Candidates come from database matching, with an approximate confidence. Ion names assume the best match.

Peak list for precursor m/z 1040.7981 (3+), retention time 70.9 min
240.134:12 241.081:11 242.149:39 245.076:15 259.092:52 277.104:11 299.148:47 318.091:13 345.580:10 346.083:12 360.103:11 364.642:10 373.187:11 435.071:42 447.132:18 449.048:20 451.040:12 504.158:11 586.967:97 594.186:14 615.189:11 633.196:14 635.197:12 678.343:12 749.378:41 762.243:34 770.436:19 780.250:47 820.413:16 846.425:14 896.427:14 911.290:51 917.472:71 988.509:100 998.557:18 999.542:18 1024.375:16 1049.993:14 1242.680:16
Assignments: 277.104: y2 +EE; 594.186: y5 +SDD; 780.250: y7 +GE; 911.290: y8 +M; 1024.375: y9 +L; 749.378: b7; 846.425: b8 +P; 917.472: b9 +A; 988.509: b10 +A; 896.427: b18^2; 259.092: y2-H2O; 762.243: y7-H2O; 240.134: int(PAA); 245.076: int(DE); 318.091: int(SDD); 360.103: int(DDE); 373.187: int(ALMG); 447.132: int(ESDD); 678.343: int(PPPKEE)
Interpretation: APPPKEEPAAPTSTATNMFSALMGESDDEE (very likely)
PTMs: none
Theoretical neutral mass: 3119.3587 Da
Intensity explained: 55%
Backbone bonds with an ion: 10 of 29
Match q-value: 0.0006
Organism: Saccharomyces cerevisiae
Order not shown by the fragments: A1-E7, P11-M18, F19-A21, G24-E25, S26-D28

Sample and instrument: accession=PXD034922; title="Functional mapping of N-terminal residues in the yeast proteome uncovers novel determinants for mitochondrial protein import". The analysed material came from Saccharomyces cerevisiae. The study tests whether N-terminal acetyltransferases NatA, NatB and NatC bind translating ribosomes that make specific sets of proteins, especially mitochondrial precursors for NatC. Protein A-tagged catalytic subunits (Ard1p, Nat3p, Mak3p) were immunoprecipitated by selective translating ribosome affinity purification, with an untagged strain as control. Co-purified proteins were identified by label-free LC-MS/MS in two independent experiments. The digesting enzyme was trypsin. MS instrument: Q Exactive | fragmentation: HCD.